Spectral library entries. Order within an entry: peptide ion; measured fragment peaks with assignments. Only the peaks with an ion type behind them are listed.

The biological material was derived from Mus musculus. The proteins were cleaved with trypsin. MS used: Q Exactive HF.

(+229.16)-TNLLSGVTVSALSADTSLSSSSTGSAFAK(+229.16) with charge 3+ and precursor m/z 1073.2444
> 120.08,"33" "F immonium"
> 173.13,"21" "int. LS-CO"
> 201.12,"17" "int. LS"
> 230.17,"100" "tag ion"
> 376.28,"92" "y1"
> 447.31,"35" "y2"
> 558.35,"30" "b3"
> 594.38,"28" "y3"
> 665.42,"16" "y4"
> 671.43,"41" "b4"
> 758.46,"22" "b5"
> 809.47,"20" "y6"
> 815.48,"43" "b6"
> 914.55,"46" "b7"
> 997.59,"12" "b8-H2O"
> 1015.60,"26" "b8"
> 1201.70,"16" "b10"
> 1254.72,"12" "b11-H2O"
> 1258.65,"13" "y11"
> 1272.74,"12" "b11"
Match probability: 0.99

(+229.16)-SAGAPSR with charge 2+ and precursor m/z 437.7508
> 158.09,"31" "y1-NH3"
> 175.12,"100" "y1"
> 230.17,"92" "tag ion"
> 245.12,"10" "y2-NH3"
> 317.20,"15" "b1"
> 342.18,"57" "y3-NH3"
> 359.20,"12" "y3"
> 388.24,"13" "b2"
> 445.26,"47" "b3"
> 488.30,"39" "a4"
> 516.30,"59" "b4"
Match probability: 0.98

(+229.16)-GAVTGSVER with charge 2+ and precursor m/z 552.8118
> 158.09,"20" "y1-NH3"
> 175.12,"100" "y1"
> 201.12,"7" "int. VT"
> 230.17,"90" "tag ion"
> 259.20,"13" "a1"
> 287.13,"16" "y2-NH3"
> 287.19,"27" "b1"
> 330.23,"19" "a2"
> 358.23,"37" "b2"
> 429.30,"13" "a3"
> 457.30,"34" "b3"
> 547.28,"7" "y5"
> 558.34,"18" "b4"
> 615.37,"35" "b5"
> 648.33,"10" "y6"
> 674.40,"29" "a6"
> 684.39,"24" "b6-H2O"
> 702.40,"61" "b6"
> 747.40,"8" "y7"
> 773.47,"10" "a7"
> 801.47,"11" "b7"
Match probability: 0.99